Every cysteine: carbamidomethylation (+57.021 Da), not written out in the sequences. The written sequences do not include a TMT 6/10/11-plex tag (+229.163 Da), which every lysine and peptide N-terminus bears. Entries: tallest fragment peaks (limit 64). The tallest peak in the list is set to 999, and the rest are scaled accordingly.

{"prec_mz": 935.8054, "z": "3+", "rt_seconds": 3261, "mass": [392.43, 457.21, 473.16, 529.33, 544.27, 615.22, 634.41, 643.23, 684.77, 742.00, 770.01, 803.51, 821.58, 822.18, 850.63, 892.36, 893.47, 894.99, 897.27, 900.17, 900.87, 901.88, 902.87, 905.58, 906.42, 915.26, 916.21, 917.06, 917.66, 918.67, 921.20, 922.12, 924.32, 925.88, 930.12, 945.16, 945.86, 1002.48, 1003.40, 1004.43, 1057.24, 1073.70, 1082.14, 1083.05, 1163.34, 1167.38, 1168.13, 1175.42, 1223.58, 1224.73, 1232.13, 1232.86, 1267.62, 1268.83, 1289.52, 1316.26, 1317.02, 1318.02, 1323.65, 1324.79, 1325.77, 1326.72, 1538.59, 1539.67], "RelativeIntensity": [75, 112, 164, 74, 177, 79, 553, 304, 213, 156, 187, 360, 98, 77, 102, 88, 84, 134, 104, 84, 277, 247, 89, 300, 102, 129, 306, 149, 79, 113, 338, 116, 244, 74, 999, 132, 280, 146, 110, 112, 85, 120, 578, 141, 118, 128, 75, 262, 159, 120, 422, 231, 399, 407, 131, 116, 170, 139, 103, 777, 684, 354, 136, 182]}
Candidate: LNSVCISCCNTPLCNGPRPK (prob. 99%)
Modifications: only the fixed ones | Monoisotopic mass: 2804.3960 Da | Cleavages seen: 14 of 19 | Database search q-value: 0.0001 | Taxon: Mus musculus | Neutral mass: 2804.394 Da | Order not fixed by the main ion series: S7-C8, P12-L13, G16-R18, P19-K20
Fragment matches: 392.43 [y5^2+]; 457.21 [b2]; 473.16 [y2]; 529.33 [y7^2+]; 544.27 [b3]; 615.22 [a4]; 634.41 [y9^2+]; 643.23 [b4]; 684.77 [y10^2+]; 742.00 [y11^2+]; 770.01 [b11^2+]; 803.51 [b5]; 822.18 [y12^2+]; 897.27 [y6]; 916.21 [b6]; 917.06 [b6 M+1]; 930.12 [precursor-H2O^3+]; 945.86 [y14^2+ or b14-H2O^2+]; 1082.14 [y16^2+]; 1163.34 [b8]; 1167.38 [b18^2+]; 1175.42 [y18^2+]; 1232.13 [y19^2+]; 1267.62 [y9]; 1323.65 [b9]; 1538.59 [b11]

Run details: The sample was obtained from Mus musculus. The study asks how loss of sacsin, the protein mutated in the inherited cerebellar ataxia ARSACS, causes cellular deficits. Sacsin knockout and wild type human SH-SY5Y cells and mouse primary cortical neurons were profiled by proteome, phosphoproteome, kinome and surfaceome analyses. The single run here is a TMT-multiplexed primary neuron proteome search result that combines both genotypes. Protein digestion was performed with trypsin. Note that fragmentation was by CID. Low-resolution MS/MS; allow 0.5 m/z on fragment masses.